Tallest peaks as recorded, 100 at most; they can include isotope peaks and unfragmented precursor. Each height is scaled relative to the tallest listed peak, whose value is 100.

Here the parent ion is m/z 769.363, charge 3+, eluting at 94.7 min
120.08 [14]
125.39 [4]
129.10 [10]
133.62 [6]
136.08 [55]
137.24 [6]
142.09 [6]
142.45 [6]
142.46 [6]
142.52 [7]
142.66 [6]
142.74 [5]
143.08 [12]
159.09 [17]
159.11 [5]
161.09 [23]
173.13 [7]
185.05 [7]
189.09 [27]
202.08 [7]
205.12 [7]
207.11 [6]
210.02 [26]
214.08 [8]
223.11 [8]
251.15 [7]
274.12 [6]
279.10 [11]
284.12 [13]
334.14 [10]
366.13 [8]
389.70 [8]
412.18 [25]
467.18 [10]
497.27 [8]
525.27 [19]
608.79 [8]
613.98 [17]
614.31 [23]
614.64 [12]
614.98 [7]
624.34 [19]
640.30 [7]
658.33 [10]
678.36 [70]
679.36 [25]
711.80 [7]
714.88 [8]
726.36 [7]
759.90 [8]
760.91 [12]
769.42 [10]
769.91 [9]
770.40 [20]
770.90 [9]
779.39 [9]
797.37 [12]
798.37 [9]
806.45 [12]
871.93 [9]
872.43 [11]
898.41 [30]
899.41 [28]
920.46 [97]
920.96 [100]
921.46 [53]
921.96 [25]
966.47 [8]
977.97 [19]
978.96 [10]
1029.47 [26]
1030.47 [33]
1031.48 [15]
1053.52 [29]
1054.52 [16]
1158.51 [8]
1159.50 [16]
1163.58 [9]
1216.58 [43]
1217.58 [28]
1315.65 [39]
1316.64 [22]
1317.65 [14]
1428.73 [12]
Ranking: {"TSYDPGEQIVYSC(+57.02)KPGYVSR": "very high, 99%"}
Modifications: carbamidomethylation on C13
Explained intensity: 58%
Bonds covered: 10 of 19
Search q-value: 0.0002
Observed mass: 2305.067 Da
What each peak is:
678.36 y_6
806.45 y_7
1053.52 y_9
1216.58 y_10
608.79 y_10++
1315.65 y_11
658.33 y_11++
1428.73 y_12
871.93 y_15++
920.46 y_16++
977.97 y_17++
189.09 b_2
467.18 b_4
334.14 b_3-H2O
161.09 a_2
279.10 internal-YD
284.12 internal-PGE
366.13 internal-SYD
412.18 internal-PGEQ
525.27 internal-PGEQI
136.08 imm. Y
679.36 y_6 M+1
872.43 y_15++ M+1
920.96 y_16++ M+1
921.46 y_16++ M+2
921.96 y_16++ M+3
1054.52 y_9 M+1
1217.58 y_10 M+1
1316.64 y_11 M+1
1317.65 y_11 M+2

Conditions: Proteolysis was carried out with trypsin. Which instrument and fragmentation? Orbitrap Fusion and HCD.